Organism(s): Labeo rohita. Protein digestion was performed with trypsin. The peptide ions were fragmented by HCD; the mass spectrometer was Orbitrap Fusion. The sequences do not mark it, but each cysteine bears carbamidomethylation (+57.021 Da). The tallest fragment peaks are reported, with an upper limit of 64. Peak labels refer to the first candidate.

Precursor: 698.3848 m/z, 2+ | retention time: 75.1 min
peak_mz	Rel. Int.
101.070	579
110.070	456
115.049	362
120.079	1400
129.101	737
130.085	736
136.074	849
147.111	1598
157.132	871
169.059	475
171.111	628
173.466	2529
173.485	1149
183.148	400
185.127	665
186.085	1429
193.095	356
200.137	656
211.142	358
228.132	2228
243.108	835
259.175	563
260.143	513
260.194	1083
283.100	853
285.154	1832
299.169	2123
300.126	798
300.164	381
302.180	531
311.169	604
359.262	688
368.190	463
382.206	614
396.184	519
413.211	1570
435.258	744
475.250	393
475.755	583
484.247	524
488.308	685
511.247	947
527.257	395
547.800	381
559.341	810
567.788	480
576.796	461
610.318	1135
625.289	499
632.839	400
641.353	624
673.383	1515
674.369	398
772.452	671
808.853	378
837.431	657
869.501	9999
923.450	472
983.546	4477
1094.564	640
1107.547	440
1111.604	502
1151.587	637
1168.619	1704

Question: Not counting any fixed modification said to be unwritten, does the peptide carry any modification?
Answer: Yes, record carbamylation on the N-terminus.

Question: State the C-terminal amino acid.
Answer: K = lysine.

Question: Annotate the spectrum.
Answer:
147.11  y1
260.19  y2
359.26  y3
488.31  y4
559.34  y5
673.38  y6
772.45  y7
869.50  y8
435.26  y8++
983.55  y9
1111.60  y10
1168.62  y11
641.35  y12++
115.05  b1
228.13  b2
285.15  b3
413.21  b4
527.26  b5
129.10  y1-H2O
130.09  y1-NH3
1094.56  y10-NH3
1151.59  y11-NH3
632.84  y12-NH3++
396.18  b4-NH3
200.14  a2
171.11  internal LG
186.09  internal GQ
243.11  internal QN
299.17  internal LGQ
300.13  internal GQN
311.17  internal NPV
382.21  internal PVNA
511.25  internal PVNAE
610.32  internal PVNAEV
101.07  Imm-Q

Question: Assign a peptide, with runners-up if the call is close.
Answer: (carb)-ALGQNPVNAEVLK
Match probability: 85%